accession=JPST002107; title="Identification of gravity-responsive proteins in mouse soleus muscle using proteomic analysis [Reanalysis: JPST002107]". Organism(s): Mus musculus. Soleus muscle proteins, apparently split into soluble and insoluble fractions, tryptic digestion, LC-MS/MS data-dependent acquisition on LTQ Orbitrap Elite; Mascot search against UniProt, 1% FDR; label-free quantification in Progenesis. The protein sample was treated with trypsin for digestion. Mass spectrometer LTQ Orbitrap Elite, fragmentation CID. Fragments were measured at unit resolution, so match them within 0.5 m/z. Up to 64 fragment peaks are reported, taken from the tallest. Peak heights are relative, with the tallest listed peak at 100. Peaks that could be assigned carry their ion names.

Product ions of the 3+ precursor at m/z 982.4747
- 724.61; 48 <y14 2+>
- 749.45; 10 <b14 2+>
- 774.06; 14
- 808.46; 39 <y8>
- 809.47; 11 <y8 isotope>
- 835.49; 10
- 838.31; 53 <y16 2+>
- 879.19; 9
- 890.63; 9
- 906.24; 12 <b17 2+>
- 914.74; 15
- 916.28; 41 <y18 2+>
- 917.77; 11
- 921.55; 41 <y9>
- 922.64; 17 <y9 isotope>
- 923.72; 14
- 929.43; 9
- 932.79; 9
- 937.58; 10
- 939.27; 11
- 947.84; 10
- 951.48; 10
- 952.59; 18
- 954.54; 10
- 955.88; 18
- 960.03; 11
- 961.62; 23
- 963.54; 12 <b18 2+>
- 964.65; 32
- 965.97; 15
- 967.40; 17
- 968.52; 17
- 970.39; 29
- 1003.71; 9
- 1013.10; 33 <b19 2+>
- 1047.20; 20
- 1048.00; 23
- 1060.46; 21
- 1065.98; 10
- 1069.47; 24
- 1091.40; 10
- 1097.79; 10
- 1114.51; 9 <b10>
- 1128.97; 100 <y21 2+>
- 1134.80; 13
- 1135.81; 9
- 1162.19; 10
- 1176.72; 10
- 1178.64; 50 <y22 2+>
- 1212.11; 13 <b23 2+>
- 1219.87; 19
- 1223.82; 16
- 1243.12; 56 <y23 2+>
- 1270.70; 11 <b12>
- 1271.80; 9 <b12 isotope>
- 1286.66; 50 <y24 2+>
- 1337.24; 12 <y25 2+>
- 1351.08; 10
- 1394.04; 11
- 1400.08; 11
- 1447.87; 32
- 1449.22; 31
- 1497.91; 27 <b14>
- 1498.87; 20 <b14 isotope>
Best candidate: ASNTSEVYFDGVKVPSEN[Deamidated]VLGEVGDGFK
P(correct): 65%
Precursor neutral mass: 2944.402 Da